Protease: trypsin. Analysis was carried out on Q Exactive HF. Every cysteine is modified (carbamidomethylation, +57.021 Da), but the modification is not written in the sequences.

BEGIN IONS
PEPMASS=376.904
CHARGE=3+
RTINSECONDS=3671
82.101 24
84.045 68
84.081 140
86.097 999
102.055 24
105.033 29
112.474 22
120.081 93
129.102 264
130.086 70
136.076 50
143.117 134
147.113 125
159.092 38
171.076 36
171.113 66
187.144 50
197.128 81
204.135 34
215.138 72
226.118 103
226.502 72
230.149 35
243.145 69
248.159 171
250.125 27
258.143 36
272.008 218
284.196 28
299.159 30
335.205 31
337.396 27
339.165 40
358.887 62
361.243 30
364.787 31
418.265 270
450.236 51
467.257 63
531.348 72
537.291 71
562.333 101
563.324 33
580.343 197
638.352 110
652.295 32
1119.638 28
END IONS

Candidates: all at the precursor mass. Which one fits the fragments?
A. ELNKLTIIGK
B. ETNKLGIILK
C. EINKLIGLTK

C: EINKLIGLTK.

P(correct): 0.99
Ion assignments:
y1 +K 147.113
y2 +T 248.159
y3 +L 361.243
y4 +G 418.265
y5 +I 531.348
y1-H2O 129.102
y1-NH3 130.086
y2-H2O 230.149
b3-H2O 339.165
b4-H2O 467.257
b5-H2O 580.343
a1 102.055
a2 215.138
IG-CO internal 143.117
IG internal 171.113
NK internal 243.145
LIG internal 284.196
imm E-H2O 84.045
imm K-NH3 84.081
imm L/I 86.097